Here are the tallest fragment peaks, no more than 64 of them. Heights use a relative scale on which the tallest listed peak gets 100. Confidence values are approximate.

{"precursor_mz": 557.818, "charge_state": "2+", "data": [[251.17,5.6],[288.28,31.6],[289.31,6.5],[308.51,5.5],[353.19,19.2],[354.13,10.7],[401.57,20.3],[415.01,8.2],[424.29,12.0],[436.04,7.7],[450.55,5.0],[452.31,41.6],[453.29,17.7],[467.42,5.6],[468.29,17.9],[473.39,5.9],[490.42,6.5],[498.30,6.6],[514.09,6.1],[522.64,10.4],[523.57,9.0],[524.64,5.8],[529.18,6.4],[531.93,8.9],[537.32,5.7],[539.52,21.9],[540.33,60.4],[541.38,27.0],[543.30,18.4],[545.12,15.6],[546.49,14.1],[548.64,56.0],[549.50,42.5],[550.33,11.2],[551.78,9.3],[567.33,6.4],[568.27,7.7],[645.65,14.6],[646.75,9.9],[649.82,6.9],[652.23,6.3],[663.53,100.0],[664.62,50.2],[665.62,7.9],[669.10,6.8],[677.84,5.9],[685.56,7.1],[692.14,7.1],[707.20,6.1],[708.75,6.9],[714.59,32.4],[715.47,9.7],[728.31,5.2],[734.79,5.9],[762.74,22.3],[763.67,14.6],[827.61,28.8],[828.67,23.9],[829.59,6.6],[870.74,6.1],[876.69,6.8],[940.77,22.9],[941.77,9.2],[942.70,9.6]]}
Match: [Gln->pyro-Glu]-QQIVDFILR, firm, 99%
Modified residues: cyclisation to pyroglutamate on the N-terminus; Calculated monoisotopic mass: 1113.6182 Da; Backbone bonds with an ion: 6 of 8; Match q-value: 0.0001
Peak identities: 288.28 is y2; 401.57 is y3; 548.64 is y4; 663.53 is y5; 762.74 is y6; 353.19 is b3; 452.31 is b4; 567.33 is b5; 714.59 is b6; 827.61 is b7; 940.77 is b8; 645.65 is y5-H2O; 664.62 is y5 M+1; 715.47 is b6 M+1; 941.77 is b8 M+1

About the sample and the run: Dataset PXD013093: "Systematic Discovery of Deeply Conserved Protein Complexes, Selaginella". Sample organism: Selaginella moellendorffii. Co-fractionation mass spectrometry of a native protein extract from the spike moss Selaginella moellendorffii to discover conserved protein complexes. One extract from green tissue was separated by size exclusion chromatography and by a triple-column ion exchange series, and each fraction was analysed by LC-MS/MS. Experimental condition: run type: fraction series; material: green tissue; extract: native protein extract, size exclusion chromatography; fraction: SEC fraction 20. Protein cleavage by trypsin. Instrument | Orbitrap Fusion Lumos. Fragment m/z values are accurate only to about 0.5.